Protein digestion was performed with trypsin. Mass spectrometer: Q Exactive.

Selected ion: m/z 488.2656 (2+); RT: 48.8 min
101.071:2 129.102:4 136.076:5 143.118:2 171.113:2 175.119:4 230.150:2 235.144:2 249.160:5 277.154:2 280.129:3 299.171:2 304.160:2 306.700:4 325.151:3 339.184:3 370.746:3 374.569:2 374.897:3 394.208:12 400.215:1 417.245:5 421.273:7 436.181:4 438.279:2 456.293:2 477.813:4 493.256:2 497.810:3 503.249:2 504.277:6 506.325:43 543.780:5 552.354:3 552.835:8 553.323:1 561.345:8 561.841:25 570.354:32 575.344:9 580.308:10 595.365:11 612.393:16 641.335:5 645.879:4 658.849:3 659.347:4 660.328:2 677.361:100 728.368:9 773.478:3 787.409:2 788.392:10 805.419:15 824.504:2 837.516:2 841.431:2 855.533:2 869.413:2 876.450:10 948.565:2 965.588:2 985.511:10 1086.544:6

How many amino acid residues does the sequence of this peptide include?
Residues: 8.

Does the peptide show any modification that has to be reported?
No, nothing to report.

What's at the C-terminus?
Residue: arginine (R).

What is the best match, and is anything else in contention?
VAQPYLER, 99%

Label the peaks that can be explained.
677.361 = y5+, 805.419 = y6+, 394.208 = y6-H2O++, 788.392 = y6-NH3+, 580.308 = y4+, 876.450 = y7+, 417.245 = y3+, 249.160 = internal YL-CO, 136.076 = immonium Y, 175.119 = y1+, 659.347 = y5-H2O+, 339.184 = y5++, 304.160 = y2+, 299.171 = b3+, 143.118 = a2+, 277.154 = internal YL, 171.113 = b2+, 660.328 = y5-NH3+, 101.071 = immonium Q, 787.409 = y6-H2O+, 503.249 = internal PYLE, 400.215 = y3-NH3+

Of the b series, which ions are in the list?
b2 and b3.

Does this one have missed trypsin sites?
None present.

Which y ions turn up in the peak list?
y1, y2, y3, y4, y5, y6 and y7.

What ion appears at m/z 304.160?
The ion at m/z 304.160 is y2+, corresponding to the last 2 residues (ER), charge 1+.